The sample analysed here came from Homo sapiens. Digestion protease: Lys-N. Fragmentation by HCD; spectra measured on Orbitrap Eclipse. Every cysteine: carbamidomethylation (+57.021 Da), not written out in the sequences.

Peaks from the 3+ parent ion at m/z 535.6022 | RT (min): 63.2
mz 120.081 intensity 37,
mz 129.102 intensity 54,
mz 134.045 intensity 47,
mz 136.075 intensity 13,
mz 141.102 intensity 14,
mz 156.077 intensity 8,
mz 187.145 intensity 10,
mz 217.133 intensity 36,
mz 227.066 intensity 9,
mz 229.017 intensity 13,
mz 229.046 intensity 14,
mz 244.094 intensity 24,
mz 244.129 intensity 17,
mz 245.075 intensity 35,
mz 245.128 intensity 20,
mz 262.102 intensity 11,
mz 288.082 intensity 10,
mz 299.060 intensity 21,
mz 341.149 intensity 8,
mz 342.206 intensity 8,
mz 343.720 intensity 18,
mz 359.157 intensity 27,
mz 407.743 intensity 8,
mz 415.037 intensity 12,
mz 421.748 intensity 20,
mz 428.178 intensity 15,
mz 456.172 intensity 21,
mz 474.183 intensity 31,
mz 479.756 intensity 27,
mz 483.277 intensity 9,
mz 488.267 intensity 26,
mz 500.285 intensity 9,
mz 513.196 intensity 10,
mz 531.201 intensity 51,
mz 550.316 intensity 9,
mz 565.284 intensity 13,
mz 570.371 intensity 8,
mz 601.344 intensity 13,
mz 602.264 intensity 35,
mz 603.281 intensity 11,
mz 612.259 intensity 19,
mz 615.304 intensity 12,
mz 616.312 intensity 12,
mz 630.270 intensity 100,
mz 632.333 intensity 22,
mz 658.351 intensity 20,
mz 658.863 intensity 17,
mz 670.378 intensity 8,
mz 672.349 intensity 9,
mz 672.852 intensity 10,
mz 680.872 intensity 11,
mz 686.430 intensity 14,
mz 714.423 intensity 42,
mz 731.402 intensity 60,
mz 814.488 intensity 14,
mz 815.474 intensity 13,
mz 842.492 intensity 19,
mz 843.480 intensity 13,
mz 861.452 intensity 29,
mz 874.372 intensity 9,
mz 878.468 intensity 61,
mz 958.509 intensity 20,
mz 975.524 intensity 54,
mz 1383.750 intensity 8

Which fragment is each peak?
y1 +D at 134.05 | y2 +Q at 262.10 | y5 +RTI at 632.33 | y6 +V at 731.40 | y7 +F at 878.47 | y8 +P at 975.52 | y8++ at 488.27 | b2 +KD at 244.13 | b3 +D at 359.16 | b4 +N(+0.98) at 474.18 | b5 +G at 531.20 | b6 +V at 630.27 | b10++ at 565.28 | b12++ +TI at 672.35 | y2-H2O at 244.09 | y2-NH3 at 245.08 | y5-NH3 at 615.30 | y7-NH3 at 861.45 | y8-NH3 at 958.51 | y8-NH3++ at 479.76 | b3-H2O at 341.15 | b4-H2O at 456.17 | b5-H2O at 513.20 | b6-H2O at 612.26 | internal-PF-CO at 217.13 | internal-PF at 245.13 | internal-DN(+0.98)G at 288.08 | internal-PFVRT at 601.34 | internal-PFVRTI at 714.42 | imm F at 120.08 | b12++ isotope at 672.85

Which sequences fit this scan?
1) KDDN(+0.98)GVPFVRTIQD (0.98)